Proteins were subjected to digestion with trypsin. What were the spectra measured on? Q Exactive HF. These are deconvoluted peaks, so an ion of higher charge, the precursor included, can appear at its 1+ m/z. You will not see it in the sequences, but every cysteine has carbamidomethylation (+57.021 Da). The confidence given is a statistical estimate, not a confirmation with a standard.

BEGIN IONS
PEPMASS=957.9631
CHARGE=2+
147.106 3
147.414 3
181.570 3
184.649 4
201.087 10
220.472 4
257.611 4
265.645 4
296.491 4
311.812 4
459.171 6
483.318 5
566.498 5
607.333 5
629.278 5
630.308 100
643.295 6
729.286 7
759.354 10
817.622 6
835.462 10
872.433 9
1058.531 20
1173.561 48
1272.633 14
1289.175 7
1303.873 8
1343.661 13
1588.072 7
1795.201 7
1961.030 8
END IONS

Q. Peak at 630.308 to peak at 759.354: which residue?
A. The spacing of 129.046 matches glutamate (E), whose residue mass is 129.043.

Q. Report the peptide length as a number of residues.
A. 17 residues in total.

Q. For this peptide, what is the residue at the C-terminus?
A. K = lysine.

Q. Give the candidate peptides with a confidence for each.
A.
1. AEEELAVDSVLEPEQEK | almost certain

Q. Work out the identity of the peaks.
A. [(201.087, "b2"), (459.171, "b4"), (630.308, "y5"), (643.295, "b6"), (759.354, "y6"), (872.433, "y7"), (1058.531, "y9"), (1173.561, "y10"), (1272.633, "y11"), (1343.661, "y12")]

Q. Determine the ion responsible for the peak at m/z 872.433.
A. It is y7 at m/z 872.433: the last 7 residues (LEPEQEK), charge 1+.

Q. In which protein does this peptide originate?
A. Eukaryotic translation initiation factor 4 gamma 3 (Eif4g3, Q80XI3), residues 526 to 542.

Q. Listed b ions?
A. b2, b4 and b6.

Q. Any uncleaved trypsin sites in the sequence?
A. Missed cleavages: none.